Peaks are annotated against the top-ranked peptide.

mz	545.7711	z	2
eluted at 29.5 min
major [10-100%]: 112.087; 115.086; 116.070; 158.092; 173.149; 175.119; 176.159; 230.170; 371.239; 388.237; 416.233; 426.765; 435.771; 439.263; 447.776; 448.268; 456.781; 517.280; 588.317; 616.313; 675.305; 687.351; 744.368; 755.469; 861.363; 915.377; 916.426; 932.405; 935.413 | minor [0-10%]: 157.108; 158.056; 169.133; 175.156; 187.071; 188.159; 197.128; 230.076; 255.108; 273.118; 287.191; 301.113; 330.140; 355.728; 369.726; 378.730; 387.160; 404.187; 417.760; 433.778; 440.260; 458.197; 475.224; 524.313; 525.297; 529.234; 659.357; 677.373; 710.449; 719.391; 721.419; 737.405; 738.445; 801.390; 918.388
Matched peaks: imm R-NH3 at 112.09, y1-H2O+ at 157.11, y1-NH3+ at 158.09, y1+ at 175.12, int GGD at 230.08, tag ion at 230.17, y2-NH3+ at 273.12, b1+ at 287.19, int AGGD at 301.11, y3-NH3+ at 330.14, y4-NH3+ at 387.16, a2+ at 388.24, y4+ at 404.19, b2+ at 416.23, y5-NH3+ at 458.20, y5+ at 475.22, a3+ at 517.28, y6-NH3+ at 529.23, a4+ at 588.32, b4+ at 616.31, a5+ at 659.36, y7+ at 675.31, b5+ at 687.35, b6+ at 744.37, b7+ at 801.39, b8+ at 916.43
Possible identities:
1. [TMT6plex]-GEEAAGGDR | very high
Calculated monoisotopic mass: 1089.5254 Da | Precursor mass error: +2.1 ppm | Intensity explained: 43% | Cleavages seen: 7 of 8 | Organism: Homo sapiens | Measured neutral mass: 1089.528 Da | Residues whose order the peaks leave open: E3-A4

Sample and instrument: The sample comes from Homo sapiens. Cell lysates digested, labelled with tandem mass tags, phosphopeptides enriched by immobilized metal affinity chromatography (stepwise elution fractions); LC-MS/MS on a Q Exactive with MS2-based TMT quantitation. Sample conditions: strain: MIA PaCa-2; material: cells. enzyme=trypsin. Spectra were acquired on Q Exactive.